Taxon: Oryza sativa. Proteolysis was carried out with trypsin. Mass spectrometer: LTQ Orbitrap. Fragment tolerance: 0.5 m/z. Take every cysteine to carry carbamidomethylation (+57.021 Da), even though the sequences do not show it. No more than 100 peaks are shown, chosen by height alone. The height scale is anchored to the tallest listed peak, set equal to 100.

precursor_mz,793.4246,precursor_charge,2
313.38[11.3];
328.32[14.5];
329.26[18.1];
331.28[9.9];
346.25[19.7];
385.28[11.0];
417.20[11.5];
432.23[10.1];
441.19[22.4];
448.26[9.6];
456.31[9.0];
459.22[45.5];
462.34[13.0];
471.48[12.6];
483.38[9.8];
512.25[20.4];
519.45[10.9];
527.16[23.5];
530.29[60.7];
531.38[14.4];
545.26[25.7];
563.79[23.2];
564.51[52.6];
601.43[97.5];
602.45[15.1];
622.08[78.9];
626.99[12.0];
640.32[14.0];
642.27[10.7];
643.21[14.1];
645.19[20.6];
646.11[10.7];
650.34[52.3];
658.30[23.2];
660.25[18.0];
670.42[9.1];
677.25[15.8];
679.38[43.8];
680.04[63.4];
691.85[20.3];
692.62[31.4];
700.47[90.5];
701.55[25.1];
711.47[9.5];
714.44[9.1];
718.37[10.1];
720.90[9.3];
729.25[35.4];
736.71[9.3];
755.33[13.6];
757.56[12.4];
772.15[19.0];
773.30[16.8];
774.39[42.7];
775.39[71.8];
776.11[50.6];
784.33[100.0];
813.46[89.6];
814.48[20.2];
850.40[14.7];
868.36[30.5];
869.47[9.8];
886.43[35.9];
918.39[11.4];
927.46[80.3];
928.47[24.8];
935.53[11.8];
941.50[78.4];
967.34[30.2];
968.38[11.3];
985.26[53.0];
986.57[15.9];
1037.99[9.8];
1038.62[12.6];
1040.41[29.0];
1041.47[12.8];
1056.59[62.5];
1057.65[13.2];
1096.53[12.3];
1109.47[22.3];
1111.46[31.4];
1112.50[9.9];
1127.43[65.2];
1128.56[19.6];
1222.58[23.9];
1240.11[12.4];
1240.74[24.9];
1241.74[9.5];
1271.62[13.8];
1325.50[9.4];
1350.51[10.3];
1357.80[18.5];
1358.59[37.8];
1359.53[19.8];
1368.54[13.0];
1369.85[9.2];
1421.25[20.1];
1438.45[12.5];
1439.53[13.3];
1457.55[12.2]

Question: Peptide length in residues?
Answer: It contains 15 residues.

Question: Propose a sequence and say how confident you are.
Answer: EVDDADKLVAAIQAK
ID confidence: 99%
Next best: nothing close

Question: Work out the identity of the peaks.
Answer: 346.25 is y3; 601.43 is y6; 700.47 is y7; 813.46 is y8; 941.50 is y9; 471.48 is y9++; 1056.59 is y10; 622.08 is y12++; 1357.80 is y13; 679.38 is y13++; 729.25 is y14++; 645.19 is b6; 886.43 is b8; 985.26 is b9; 1240.74 is b12; 1368.54 is b13; 755.33 is b7-H2O; 868.36 is b8-H2O; 967.34 is b9-H2O; 1109.47 is b11-H2O; 1222.58 is b12-H2O; 441.19 is b4-H2O or y4-H2O; 459.22 is y4 or b4; 512.25 is b5-H2O or y5-H2O; 530.29 is y5 or b5; 564.51 is y11++ or b11++; 1038.62 is y10-H2O or b10-H2O; 1127.43 is y11 or b11; 784.33 is precursor-H2O++; 602.45 is y6 13C; 646.11 is b6 13C; 701.55 is y7 13C; 814.48 is y8 13C; 869.47 is b8-H2O 13C; 1057.65 is y10 13C; 1241.74 is b12 13C

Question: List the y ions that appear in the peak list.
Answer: y3, y6, y7, y8, y9, y10, y12, y13 and y14.

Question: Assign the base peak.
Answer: It is precursor-H2O++ at m/z 784.33: the whole peptide after loss of water.